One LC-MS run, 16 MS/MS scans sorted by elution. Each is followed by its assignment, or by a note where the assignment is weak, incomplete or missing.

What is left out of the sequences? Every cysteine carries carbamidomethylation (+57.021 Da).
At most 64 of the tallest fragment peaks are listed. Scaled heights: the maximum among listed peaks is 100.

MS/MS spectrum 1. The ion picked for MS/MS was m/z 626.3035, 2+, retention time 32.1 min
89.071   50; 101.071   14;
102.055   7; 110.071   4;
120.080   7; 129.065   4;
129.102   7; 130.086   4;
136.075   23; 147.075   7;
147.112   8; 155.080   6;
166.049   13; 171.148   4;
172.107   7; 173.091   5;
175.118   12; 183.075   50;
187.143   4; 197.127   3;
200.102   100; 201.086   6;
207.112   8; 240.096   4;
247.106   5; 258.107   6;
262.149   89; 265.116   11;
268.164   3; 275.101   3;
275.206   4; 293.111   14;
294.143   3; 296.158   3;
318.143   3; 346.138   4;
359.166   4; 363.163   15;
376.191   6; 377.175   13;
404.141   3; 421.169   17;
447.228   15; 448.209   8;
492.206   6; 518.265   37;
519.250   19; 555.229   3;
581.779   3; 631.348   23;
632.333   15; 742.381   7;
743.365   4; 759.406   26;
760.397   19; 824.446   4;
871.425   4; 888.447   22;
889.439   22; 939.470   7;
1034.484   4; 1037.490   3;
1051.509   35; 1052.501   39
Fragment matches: 200.102 is b2, 262.149 is y2, 183.075 is b2-NH3, 1052.501 is y9, 136.075 is imm(Y), 889.439 is y8, 519.250 is y5, 760.397 is y7, 421.169 is internal-QYE, 632.333 is y6, 363.163 is b3, 293.111 is internal-YE, 101.071 is imm(Q), 377.175 is y3, 175.118 is y1, 265.116 is internal-YE-CO, 448.209 is y4, 742.381 is y7-H2O, 172.107 is a2, 102.055 is imm(E), 492.206 is b4, 258.107 is internal-EQ, 743.365 is y7-NH3, 240.096 is internal-EQ-H2O, 871.425 is y8-H2O, 359.166 is y3-H2O, 346.138 is b3-NH3, 1034.484 is y9-H2O, 581.779 is y10-H2O^2, 275.101 is internal-YE-H2O
Match: AQYEQIAAN[+0.9840]SR, probability 0.65 or AQYEQ[+0.9840]IAANSR, probability 0.20 or none of these, probability 0.15

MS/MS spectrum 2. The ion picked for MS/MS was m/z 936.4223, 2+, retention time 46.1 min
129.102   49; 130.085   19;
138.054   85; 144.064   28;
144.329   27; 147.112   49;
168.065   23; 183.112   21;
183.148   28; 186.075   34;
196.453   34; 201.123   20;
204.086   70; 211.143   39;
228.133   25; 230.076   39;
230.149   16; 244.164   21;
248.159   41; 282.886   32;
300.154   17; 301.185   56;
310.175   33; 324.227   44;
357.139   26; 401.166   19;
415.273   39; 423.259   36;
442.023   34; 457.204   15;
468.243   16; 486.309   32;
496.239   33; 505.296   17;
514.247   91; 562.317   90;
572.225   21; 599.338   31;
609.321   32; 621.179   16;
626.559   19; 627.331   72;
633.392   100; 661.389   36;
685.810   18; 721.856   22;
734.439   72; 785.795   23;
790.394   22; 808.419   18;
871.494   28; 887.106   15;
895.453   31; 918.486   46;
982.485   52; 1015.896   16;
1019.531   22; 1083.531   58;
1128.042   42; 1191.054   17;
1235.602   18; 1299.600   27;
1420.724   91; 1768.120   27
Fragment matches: 562.317 is y6, 1083.531 is y11, 982.485 is y10, 129.102 is y1-H2O, 147.112 is y1, 918.486 is y10-CH4SO, 248.159 is y2, 661.389 is y7, 895.453 is y9, 1299.600 is y13, 228.133 is b2, 1019.531 is y11-CH4SO, 572.225 is b5, 130.085 is y1-NH3, 1235.602 is y13-CH4SO, 808.419 is y8, 505.296 is y5, 230.149 is y2-H2O, 457.204 is b4
Match: LNDNDSETSSM[+15.9949]VGGTVTK via the M+1 peak, probability 0.99
Modified residues: oxidation on M11; Chemical formula: C73H123N21O34S; Backbone bonds with an ion: 12 of 17; Order taken from the database: L1-N2, D3-N4, S6-E7, G14-V16

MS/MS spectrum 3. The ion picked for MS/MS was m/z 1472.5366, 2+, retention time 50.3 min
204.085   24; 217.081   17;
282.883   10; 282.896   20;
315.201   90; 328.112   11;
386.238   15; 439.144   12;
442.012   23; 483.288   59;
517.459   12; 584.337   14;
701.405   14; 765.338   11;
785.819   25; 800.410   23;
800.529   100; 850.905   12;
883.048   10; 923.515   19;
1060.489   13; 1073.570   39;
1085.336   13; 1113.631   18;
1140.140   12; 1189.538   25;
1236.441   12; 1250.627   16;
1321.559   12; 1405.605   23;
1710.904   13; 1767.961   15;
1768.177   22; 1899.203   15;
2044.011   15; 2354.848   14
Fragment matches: 315.201 is y3, 483.288 is y5, 1189.538 is y11, 800.410 is y8, 1405.605 is y13, 386.238 is y4, 584.337 is y6, 1060.489 is y10, 328.112 is b3-H2O
Match: EESEDEDDDDEDDSEEEMDTTPAPAK via the M+1 peak, probability 0.90
Modified residues: none; Chemical formula: C113H167N27O63S; Backbone bonds with an ion: 8 of 25; Order taken from the database: E1-D13, S14-E15, E17-M18, D19-T20, P24-K26

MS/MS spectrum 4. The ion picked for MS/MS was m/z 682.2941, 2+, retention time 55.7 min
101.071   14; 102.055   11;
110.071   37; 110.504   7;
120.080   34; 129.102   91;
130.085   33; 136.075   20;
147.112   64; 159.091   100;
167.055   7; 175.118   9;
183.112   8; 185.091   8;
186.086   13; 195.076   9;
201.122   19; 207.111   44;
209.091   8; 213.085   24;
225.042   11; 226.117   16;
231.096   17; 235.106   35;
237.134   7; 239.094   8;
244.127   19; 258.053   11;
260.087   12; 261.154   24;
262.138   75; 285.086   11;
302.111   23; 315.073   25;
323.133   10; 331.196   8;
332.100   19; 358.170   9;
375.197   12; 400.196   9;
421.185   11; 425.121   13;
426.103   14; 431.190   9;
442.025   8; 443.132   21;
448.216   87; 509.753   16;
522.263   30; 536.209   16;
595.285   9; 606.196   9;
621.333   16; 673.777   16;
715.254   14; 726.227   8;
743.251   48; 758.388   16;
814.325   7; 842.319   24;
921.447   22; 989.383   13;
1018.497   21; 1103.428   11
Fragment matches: 129.102 is y1-H2O, 147.112 is y1, 743.251 is b6, 110.071 is imm(H), 120.080 is imm(F), 130.085 is y1-NH3, 522.263 is y4, 315.073 is b3-NH3, 842.319 is b7, 261.154 is y2, 921.447 is y7, 443.132 is b4, 136.075 is imm(Y), 244.127 is y2-NH3, 332.100 is b3, 758.388 is y6, 621.333 is y5, 673.777 is precursor-NH3^2, 715.254 is a6, 426.103 is b4-NH3, 989.383 is b8, 425.121 is b4-H2O, 375.197 is y3, 1103.428 is b9, 258.053 is b2-NH3, 358.170 is y3-NH3, 606.196 is b5, 400.196 is internal-YHV, 726.227 is b6-NH3, 237.134 is internal-HV, 814.325 is a7
Match: CNGQ[-17.0265]YHVFNNK, probability 0.60 or CN[-17.0265]GQYHVFNNK, probability 0.15 or none of these, probability 0.25

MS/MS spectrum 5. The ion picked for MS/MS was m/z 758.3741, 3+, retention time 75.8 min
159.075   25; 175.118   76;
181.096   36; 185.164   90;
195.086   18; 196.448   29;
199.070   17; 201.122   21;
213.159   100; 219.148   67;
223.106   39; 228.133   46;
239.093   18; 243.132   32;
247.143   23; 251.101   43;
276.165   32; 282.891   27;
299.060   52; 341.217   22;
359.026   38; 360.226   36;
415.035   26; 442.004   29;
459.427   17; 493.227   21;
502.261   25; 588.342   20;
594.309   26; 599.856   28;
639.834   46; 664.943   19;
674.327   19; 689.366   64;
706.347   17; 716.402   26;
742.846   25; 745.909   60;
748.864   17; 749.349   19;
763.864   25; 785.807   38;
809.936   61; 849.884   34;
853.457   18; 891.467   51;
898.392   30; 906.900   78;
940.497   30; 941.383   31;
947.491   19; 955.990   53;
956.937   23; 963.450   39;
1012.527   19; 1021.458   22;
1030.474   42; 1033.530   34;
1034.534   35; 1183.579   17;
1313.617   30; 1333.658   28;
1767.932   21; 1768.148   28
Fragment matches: 213.159 is b2, 185.164 is a2, 906.900 is y16^2, 175.118 is y1, 360.226 is b3, 849.884 is y15^2, 940.497 is y8, 898.392 is y16-NH3^2, 716.402 is y6, 763.864 is y13^2, 1021.458 is y18-NH3^2, 588.342 is y5, 853.457 is y7, 706.347 is y12^2, 1183.579 is y10
Match: LVFVNGDDVENESHQQVVSR via the M+2 peak, probability 0.95 or LVFVN[+0.9840]GDDVENESHQQVVSR via the M+1 peak, probability 0.05
Modified residues: none; Chemical formula: C96H151N29O35; Backbone bonds with an ion: 12 of 19; Order taken from the database: L1-V2, G6-D7, V9-E10, N11-E12, Q16-S19

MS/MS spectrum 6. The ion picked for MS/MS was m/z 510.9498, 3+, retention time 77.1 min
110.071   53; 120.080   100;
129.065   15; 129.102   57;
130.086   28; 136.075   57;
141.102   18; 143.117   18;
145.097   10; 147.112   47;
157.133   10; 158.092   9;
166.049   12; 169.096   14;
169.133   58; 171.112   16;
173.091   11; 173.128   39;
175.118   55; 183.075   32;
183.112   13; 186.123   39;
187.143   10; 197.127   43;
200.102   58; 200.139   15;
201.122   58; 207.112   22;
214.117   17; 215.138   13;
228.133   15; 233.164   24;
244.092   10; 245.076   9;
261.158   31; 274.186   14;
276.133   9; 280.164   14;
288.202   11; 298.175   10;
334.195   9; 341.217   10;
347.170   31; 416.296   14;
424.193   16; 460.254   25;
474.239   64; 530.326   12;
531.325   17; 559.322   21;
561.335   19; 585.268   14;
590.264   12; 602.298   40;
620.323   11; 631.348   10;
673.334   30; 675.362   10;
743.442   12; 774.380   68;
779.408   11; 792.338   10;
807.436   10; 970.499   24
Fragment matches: 120.080 is imm(F), 774.380 is y7, 474.239 is y4, 200.102 is b2, 175.118 is y1, 602.298 is y5, 183.075 is b2-NH3, 347.170 is b3, 673.334 is y6, 460.254 is b4, 970.499 is y9, 559.322 is b5, 531.325 is a5, 280.164 is internal-PVT-H2O, 585.268 is y5-NH3, 298.175 is internal-PVT, 158.092 is y1-NH3
Match: AQFLVPVTAQGQNR via the M+2 peak, probability 0.99
Modified residues: none; Chemical formula: C67H109N21O20; Backbone bonds with an ion: 9 of 13; Order taken from the database: A1-Q2, P6-V7, G11-N13

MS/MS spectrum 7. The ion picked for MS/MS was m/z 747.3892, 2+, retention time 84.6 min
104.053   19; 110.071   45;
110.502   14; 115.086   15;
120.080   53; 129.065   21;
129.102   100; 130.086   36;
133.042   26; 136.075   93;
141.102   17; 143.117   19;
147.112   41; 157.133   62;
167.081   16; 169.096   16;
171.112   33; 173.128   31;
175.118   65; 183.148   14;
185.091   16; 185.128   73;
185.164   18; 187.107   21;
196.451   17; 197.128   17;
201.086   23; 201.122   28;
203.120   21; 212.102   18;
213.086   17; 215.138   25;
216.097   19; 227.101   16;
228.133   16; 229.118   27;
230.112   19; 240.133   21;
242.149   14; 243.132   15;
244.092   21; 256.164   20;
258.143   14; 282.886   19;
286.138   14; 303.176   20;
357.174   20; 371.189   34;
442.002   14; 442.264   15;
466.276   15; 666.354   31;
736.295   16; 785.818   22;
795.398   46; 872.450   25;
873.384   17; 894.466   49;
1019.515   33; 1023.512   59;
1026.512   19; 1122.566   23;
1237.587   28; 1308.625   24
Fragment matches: 136.075 is imm(Y), 185.128 is b2, 175.118 is y1, 157.133 is a2, 1023.512 is y8, 894.466 is y7, 795.398 is y6, 371.189 is b4, 666.354 is y5, 1237.587 is y10, 1308.625 is y11, 1122.566 is y9, 303.176 is y2, 256.164 is b3, 286.138 is internal-ADV
Match: ALADVEVEYTVQR via the M+1 peak, probability 0.99
Modified residues: none; Chemical formula: C65H105N17O23; Backbone bonds with an ion: 9 of 12; Order taken from the database: A1-L2, Y9-V11

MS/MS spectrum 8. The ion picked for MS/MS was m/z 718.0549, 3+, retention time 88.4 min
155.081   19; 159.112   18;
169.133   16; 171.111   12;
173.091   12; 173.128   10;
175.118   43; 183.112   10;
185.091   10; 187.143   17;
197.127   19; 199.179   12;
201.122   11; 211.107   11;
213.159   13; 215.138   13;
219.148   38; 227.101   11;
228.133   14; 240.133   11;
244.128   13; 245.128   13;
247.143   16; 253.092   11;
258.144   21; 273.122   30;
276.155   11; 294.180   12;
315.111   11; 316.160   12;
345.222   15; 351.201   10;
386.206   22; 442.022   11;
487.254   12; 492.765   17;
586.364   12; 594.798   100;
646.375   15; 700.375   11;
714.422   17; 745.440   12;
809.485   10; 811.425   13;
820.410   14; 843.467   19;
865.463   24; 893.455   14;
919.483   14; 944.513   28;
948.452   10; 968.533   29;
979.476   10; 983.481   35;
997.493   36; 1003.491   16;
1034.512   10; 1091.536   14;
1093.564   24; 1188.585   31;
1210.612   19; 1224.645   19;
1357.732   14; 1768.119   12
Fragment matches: 175.118 is y1, 997.493 is b9, 944.513 is y8, 843.467 is y7, 714.422 is y6, 345.222 is y3, 811.425 is b7, 586.364 is y5, 211.107 is b2-H2O, 201.122 is a2, 979.476 is b9-H2O
Match: EVRPTVEEGPLTEQQLGLR via the M+1 peak, probability 0.90
Modified residues: none; Chemical formula: C92H155N27O32; Backbone bonds with an ion: 8 of 18; Order taken from the database: E1-E7, E8-G9, P10-L11, Q15-L16, G17-L18

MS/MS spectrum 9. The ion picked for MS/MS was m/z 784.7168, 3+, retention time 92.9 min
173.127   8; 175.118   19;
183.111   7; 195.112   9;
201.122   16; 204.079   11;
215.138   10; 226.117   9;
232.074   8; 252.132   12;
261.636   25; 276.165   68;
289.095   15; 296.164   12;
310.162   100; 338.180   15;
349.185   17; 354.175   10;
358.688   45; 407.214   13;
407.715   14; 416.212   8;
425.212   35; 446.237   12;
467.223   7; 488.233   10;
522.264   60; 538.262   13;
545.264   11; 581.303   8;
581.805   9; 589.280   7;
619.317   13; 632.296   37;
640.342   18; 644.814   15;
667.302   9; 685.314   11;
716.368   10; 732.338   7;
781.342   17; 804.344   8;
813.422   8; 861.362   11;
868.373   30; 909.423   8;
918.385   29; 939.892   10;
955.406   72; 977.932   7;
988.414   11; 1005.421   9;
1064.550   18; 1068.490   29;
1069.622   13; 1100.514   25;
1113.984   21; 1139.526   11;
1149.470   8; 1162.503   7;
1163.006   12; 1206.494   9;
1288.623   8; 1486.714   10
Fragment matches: none made
Match: none found

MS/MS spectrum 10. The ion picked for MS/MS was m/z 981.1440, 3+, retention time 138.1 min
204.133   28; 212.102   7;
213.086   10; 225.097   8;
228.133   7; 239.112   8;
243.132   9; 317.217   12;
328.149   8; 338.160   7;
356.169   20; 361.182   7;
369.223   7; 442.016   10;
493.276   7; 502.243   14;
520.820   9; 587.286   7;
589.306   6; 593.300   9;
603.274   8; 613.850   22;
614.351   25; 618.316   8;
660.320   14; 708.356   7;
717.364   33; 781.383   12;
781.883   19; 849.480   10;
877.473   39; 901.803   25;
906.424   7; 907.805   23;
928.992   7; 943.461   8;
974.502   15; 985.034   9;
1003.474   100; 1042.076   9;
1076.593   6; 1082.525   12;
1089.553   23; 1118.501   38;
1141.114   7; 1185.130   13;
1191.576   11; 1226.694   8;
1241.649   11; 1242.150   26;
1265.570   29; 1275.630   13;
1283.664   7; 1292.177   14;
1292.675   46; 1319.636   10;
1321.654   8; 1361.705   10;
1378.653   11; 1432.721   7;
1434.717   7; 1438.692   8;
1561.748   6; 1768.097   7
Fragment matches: 1003.474 is y10, 1118.501 is y11, 717.364 is b7, 1265.570 is y12, 781.883 is b14^2 13C, 660.320 is b12^2, 502.243 is y10^2, 781.383 is b14^2, 1378.653 is y13, 1191.576 is b11, 1319.636 is b12, 943.461 is b9, 225.097 is b2, 618.316 is y6, 328.149 is internal-PET, 603.274 is internal-PETFQ, 1432.721 is b13, 587.286 is b11-H2O^2, 361.182 is y3, 906.424 is y9, 493.276 is internal-PGPIQ, 1561.748 is b14, 589.306 is b6
Match: SHPGPIQPETFQLELFDPSSNASVGER via the M+2 peak, probability 0.99
Modified residues: none; Chemical formula: C129H195N35O44; Backbone bonds with an ion: 14 of 26; Order taken from the database: S1-H2, P3-I6, P8-E9, T10-F11, S19-N21, A22-V24, G25-R27

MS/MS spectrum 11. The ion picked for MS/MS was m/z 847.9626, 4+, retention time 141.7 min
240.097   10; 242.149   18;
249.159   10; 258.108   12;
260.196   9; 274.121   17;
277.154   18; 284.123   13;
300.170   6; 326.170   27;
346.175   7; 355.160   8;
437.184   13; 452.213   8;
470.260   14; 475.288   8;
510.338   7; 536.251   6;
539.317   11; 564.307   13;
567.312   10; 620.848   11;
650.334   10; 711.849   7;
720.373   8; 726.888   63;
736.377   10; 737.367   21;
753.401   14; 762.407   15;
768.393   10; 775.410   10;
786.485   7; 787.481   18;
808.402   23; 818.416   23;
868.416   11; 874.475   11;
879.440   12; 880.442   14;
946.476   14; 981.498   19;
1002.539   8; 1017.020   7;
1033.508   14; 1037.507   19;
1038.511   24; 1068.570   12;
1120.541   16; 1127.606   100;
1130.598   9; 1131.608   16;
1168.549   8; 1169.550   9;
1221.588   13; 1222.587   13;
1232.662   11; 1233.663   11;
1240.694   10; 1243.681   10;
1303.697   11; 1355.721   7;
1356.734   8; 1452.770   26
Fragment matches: 981.498 is b19^2, 874.475 is y7, 1243.681 is y10, 775.410 is y6, 768.393 is b15^2, 1130.598 is y9, 260.196 is y2, 1002.539 is y8, 475.288 is y4, 1017.020 is b20^2, 1355.721 is b26-H2O^2, 711.849 is b14^2
Match: ASAGDSEPQNRPVLIIGQQAILQQVNWSQIK, probability 0.90
Modified residues: none; Chemical formula: C148H242N44O47; Backbone bonds with an ion: 11 of 30; Order taken from the database: A1-L14, I16-Q19, N26-W27, S28-Q29, I30-K31

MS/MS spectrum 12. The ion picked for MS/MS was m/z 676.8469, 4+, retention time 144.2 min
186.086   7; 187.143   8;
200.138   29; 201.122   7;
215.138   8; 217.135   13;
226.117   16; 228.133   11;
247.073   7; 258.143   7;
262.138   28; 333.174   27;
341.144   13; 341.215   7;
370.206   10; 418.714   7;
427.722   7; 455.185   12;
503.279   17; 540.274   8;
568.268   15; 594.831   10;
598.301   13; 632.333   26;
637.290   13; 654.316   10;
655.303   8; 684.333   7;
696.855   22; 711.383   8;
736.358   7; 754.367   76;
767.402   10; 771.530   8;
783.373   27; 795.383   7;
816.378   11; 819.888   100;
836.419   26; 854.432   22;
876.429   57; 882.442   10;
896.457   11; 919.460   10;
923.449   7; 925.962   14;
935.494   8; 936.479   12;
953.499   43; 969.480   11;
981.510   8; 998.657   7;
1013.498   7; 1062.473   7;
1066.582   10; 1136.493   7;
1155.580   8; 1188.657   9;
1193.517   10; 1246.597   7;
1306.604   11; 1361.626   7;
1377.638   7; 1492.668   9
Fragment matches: 819.888 is y14^2, 754.367 is y13^2, 876.429 is y15^2, 953.499 is b9, 200.138 is b2, 262.138 is y2, 333.174 is y3, 836.419 is b8-H2O, 696.855 is y12^2, 854.432 is b8, 503.279 is y5, 226.117 is internal-PQ, 568.268 is internal-PQDNL, 925.962 is y16^2, 637.290 is b6-NH3, 341.144 is internal-PQD, 455.185 is internal-PQDN, 936.479 is b9-NH3, 969.480 is y17^2, 228.133 is internal-NL, 767.402 is b7, 1066.582 is b10, 654.316 is b6, 540.274 is b5, 935.494 is b9-H2O, 655.303 is internal-PQDNLS, 418.714 is b8-H2O^2, 795.383 is y7, 923.449 is y8, 247.073 is internal-MD, 427.722 is b8^2, 201.122 is internal-LS
Match: AKPQDNLSVIMDEIRAQYEGIADK, probability 0.99
Modified residues: none; Chemical formula: C116H190N32O40S; Backbone bonds with an ion: 14 of 23; Order taken from the database: A1-K2, P3-D5, E13-A16, Y18-E19, G20-I21, D23-K24

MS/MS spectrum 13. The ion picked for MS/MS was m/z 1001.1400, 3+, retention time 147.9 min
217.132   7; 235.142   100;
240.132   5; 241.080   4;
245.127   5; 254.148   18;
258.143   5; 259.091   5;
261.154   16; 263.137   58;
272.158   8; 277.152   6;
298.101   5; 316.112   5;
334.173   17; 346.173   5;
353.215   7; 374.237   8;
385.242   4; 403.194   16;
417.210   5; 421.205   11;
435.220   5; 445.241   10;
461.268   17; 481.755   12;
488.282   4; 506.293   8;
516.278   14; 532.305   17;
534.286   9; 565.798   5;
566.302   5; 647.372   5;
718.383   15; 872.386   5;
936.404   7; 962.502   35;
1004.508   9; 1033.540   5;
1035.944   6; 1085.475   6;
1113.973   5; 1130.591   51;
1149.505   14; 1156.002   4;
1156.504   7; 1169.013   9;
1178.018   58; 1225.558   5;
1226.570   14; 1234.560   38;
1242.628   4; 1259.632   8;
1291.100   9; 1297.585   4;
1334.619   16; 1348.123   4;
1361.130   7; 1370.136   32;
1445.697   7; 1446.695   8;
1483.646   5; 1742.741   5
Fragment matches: 235.142 is a2, 263.137 is b2, 1178.018 is y23^2, 1130.591 is y11, 1234.560 is y24^2, 962.502 is y9, 1370.136 is y27^2, 254.148 is internal-ASL-H2O, 532.305 is y6, 461.268 is y5, 334.173 is b3, 403.194 is b4-H2O, 1334.619 is y26^2, 261.154 is y3, 718.383 is y7, 1149.505 is y22^2, 516.278 is b5-H2O, 481.755 is y9^2, 421.205 is b4, 1169.013 is y23-H2O^2, 534.286 is b5, 1291.100 is y25^2, 272.158 is internal-ASL, 506.293 is a5, 374.237 is y4, 1259.632 is y12, 1446.695 is y14 13C, 1445.697 is y14, 1361.130 is y27-H2O^2, 1085.475 is y20^2, 1035.944 is y19^2, 566.302 is y11^2 13C, 258.143 is y6-NH3^2, 245.127 is b2-H2O, 259.091 is internal-EE, 1033.540 is y10, 298.101 is internal-EGE-H2O, 316.112 is internal-EGE, 647.372 is b6, 565.798 is y11^2, 1225.558 is y24-H2O^2, 385.242 is internal-ASLL, 241.080 is internal-EE-H2O
Match: YVASLLGGAVTEVEEGEEPAPFWASLGGK + a calcium ion in place of two protons (+37.947 Da) (site open), probability 0.90

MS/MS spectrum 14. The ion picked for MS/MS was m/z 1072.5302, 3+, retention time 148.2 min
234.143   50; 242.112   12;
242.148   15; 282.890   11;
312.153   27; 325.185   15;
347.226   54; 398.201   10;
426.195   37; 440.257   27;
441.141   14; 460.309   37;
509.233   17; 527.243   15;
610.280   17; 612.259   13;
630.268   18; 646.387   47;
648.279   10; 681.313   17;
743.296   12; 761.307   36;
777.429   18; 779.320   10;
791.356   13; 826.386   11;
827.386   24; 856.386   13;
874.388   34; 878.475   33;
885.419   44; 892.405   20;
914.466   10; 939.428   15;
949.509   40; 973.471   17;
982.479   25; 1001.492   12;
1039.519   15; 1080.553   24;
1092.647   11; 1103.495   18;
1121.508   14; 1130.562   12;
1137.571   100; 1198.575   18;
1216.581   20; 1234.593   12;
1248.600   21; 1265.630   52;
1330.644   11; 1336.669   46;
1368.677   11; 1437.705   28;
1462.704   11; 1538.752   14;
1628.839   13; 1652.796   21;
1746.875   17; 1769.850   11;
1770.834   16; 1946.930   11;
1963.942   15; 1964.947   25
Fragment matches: 1137.571 is y10, 347.226 is y3, 1265.630 is y11, 234.143 is y2, 646.387 is y5, 1336.669 is y12, 949.509 is y8, 460.309 is y4, 761.307 is b8-H2O, 874.388 is b9-H2O, 878.475 is y7, 1437.705 is y13, 1080.553 is y9, 1248.600 is y11-NH3, 1652.796 is y15, 1216.581 is b12-H2O, 892.405 is b9, 630.268 is b7-H2O, 1103.495 is b11-H2O, 777.429 is y6, 242.148 is internal-LQ, 1538.752 is y14, 1121.508 is b11, 242.112 is b3-H2O, 1234.593 is b12, 779.320 is b8, 648.279 is b7
Match: GTTSEATMLQTLP[+15.9949]DVNTTAQGMATMWLLSK via the M+2 peak, probability 0.90
Modified residues: oxidation on P13; Chemical formula: C136H225N35O48S3; Backbone bonds with an ion: 19 of 29; Order taken from the database: G1-T7, Q10-T11, P13-V15, S29-K30

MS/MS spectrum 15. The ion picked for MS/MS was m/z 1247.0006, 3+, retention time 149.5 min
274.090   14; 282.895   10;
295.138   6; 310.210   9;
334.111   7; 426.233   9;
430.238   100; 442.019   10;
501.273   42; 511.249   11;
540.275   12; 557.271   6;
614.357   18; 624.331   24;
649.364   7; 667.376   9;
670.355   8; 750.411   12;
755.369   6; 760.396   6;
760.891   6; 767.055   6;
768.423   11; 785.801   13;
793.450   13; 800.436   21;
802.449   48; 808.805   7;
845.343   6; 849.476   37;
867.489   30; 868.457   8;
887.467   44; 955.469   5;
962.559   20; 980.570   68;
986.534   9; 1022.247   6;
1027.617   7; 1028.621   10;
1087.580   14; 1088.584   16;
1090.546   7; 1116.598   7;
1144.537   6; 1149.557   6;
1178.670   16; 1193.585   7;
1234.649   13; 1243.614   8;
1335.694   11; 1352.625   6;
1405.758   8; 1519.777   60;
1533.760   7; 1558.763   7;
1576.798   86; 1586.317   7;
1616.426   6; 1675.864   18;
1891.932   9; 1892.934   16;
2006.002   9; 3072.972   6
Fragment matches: 430.238 is y4, 1576.798 is y15, 980.570 is b10, 1519.777 is y14, 887.467 is y8, 501.273 is y5, 849.476 is b9-H2O, 867.489 is b9, 624.331 is internal-PTPTNL, 800.436 is y7, 962.559 is b10-H2O, 1675.864 is y16, 614.357 is y6, 1088.584 is y10 13C, 1178.670 is b12, 1892.934 is y18 13C, 1087.580 is y10, 1234.649 is y11, 750.411 is b8-H2O, 511.249 is internal-PTPTN, 1335.694 is y12, 768.423 is b8, 310.210 is b3, 426.233 is internal-PTNL, 986.534 is y9, 667.376 is b7, 1891.932 is y18, 670.355 is internal-PTNLMI, 649.364 is b7-H2O, 760.891 is y14^2 13C, 557.271 is internal-PTNLM, 760.396 is y14^2
Match: PLVGTQATVIPTPTNLMISEVGPSTFTVSWLAPSAR, probability 0.99
Modified residues: none; Chemical formula: C169H272N42O51S; Backbone bonds with an ion: 19 of 35; Order taken from the database: P1-V3, G4-A7, P11-T12, P13-I18, S19-E20, P23-S24, P33-R36

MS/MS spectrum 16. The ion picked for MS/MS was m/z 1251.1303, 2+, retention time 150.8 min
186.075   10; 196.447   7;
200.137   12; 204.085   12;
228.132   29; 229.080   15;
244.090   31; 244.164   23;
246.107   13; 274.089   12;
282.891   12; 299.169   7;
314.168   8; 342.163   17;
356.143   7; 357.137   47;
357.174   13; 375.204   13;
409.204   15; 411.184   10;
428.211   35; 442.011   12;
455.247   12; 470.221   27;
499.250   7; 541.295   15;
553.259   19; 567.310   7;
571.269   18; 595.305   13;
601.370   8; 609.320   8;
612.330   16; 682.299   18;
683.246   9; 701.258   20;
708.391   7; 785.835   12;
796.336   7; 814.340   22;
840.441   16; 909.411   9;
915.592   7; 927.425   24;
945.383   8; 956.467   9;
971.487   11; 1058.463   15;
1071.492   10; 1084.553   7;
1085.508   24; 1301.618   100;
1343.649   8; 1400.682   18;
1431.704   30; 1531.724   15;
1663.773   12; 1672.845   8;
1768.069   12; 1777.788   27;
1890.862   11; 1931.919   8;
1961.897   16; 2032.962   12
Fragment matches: 428.211 is b4, 228.132 is b2, 244.164 is y2, 840.441 is b8, 612.330 is b6, 541.295 is b5, 595.305 is b6-NH3, 357.174 is b3, 200.137 is a2, 971.487 is b9, 411.184 is b4-NH3, 708.391 is b7-NH3
Match: NLEALALDMM[+15.9949]VPEETEDLILPK via the M+1 peak, probability 0.75 or NLEALALDM[+15.9949]MVPEETEDLILPK via the M+1 peak, probability 0.10 or none of these, probability 0.15

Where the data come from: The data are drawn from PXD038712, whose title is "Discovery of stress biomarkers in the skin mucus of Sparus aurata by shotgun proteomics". Organism: Sparus aurata. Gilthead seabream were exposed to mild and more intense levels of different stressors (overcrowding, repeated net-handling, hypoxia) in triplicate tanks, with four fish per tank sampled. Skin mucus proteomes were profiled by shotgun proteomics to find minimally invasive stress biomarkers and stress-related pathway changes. Recorded for this sample: material: skin mucus; treatment: hypoxia. Proteolysis: trypsin. MS instrument: Q Exactive.